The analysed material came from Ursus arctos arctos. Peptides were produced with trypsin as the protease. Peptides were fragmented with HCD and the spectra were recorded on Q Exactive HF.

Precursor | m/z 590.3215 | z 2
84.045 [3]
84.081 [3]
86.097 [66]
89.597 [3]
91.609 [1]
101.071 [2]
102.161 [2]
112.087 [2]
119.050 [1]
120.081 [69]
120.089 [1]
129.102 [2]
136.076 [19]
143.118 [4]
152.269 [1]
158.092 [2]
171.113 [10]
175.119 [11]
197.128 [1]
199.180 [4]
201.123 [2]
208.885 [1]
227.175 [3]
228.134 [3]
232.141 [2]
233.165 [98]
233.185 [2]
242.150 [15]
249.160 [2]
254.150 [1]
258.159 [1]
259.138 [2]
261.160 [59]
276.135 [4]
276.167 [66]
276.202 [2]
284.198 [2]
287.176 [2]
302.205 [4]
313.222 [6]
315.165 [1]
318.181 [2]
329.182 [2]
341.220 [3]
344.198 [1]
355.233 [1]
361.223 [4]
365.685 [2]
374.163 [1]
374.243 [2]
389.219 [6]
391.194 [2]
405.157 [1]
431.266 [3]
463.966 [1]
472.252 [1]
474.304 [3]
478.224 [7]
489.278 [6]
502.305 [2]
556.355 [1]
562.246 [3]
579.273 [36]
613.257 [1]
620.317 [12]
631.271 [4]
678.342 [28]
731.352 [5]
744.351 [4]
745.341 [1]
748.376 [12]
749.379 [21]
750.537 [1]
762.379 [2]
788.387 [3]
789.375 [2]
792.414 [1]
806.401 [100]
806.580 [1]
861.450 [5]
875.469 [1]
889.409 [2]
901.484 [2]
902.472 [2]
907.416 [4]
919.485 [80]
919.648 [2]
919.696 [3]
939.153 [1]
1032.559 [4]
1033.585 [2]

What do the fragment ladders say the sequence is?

Precursor at m/z 590.3215 and 2+, hence neutral mass 1178.628 Da.

Stepping through the y ions from the C-terminus, beginning from water plus a proton (19.018):
y1 175.119: +156.101 = R
y2 276.167: +101.048 = T
y3 391.194: +115.027 = D
y4 478.224: +87.030 = S
y5 579.273: +101.049 = T
y6 678.342: +99.069 = V
y7 749.379: +71.037 = A
y8 806.401: +57.022 = G
y9 919.485: +113.084 = L/I
y10 1032.559: +113.074 = L/I
Delta (MH+ - last y): 147.08 = F

b ladder, starting at 1.007 for a proton, read from the N-terminus:
b2 261.160: +260.153 = maybe F + L/I; order not shown
b3 374.243: +113.083 = L/I
b4 431.266: +57.023 = G
b5 502.305: +71.039 = A

It matches FLLGAVTSDTR, which is 1178.630 Da by calculation. The mass differences alone cannot distinguish L from I.

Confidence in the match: very strong, 99%
Annotation:
86.10 → immonium L/I
112.09 → immonium R-NH3
120.08 → immonium F
143.12 → int(LG-CO)
158.09 → y1-NH3
171.11 → int(LG)
175.12 → y1
199.18 → int(LL-CO)
201.12 → int(VT)
227.18 → int(LL)
228.13 → int(GAV)
233.17 → a2
242.15 → int(LGA)
258.16 → y2-H2O
259.14 → y2-NH3
261.16 → b2
276.17 → y2
284.20 → int(LLG)
329.18 → int(GAVT)
341.22 → int(LGAV)
355.23 → int(LLGA)
374.16 → y3-NH3
374.24 → b3
391.19 → y3
431.27 → b4
478.22 → y4
502.31 → b5
562.25 → y5-NH3
579.27 → y5
678.34 → y6
749.38 → y7
788.39 → y8-H2O
789.38 → y8-NH3
806.40 → y8
919.49 → y9
1032.56 → y10